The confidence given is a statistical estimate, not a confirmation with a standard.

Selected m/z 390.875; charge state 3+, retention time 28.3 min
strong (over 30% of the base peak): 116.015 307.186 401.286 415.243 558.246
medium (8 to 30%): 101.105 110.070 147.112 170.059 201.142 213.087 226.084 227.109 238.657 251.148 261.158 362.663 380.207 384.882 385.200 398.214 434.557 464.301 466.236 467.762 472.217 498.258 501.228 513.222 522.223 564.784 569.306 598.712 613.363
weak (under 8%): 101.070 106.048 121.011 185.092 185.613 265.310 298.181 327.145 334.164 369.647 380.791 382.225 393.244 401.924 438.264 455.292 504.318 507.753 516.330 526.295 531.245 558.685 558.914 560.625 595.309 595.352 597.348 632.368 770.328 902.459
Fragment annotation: y3 +LLR = 401.29; y5 +PD = 613.36; y5^2 = 307.19; b2 +HL = 251.15; b3 +F = 398.21; b4 +C(cam) = 558.25; b6 +PD = 770.33; y5-18 = 595.35; y5-18^2 = 298.18; y7-18 = 902.46; b3-18 = 380.21; precursor-17^3 = 385.20; H immonium = 110.07
Best hit: HLFC(cam)PDLLR (0.95)
Intensity explained: 36%; From protein: Peroxisomal 2,4-dienoyl-CoA reductase [(3E)-enoyl-CoA-producing] (DECR2, Q9NUI1); Position in protein: 19-27

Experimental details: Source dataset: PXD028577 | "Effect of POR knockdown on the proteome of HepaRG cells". Organism(s): Homo sapiens. Proteomic effects of CRISPR/Cas9-mediated POR knockdown in the human hepatic cell line HepaRG were studied. Two independent POR knockdown lines were compared with a vector control line using label-free LC-MS/MS, with three biological replicates each. Experimental condition: strain: HepaRG; material: differentiated HepaRG cells; genotype: vector control. Digest: trypsin. The spectra were recorded on 6550 iFunnel Q-TOF LC/MS.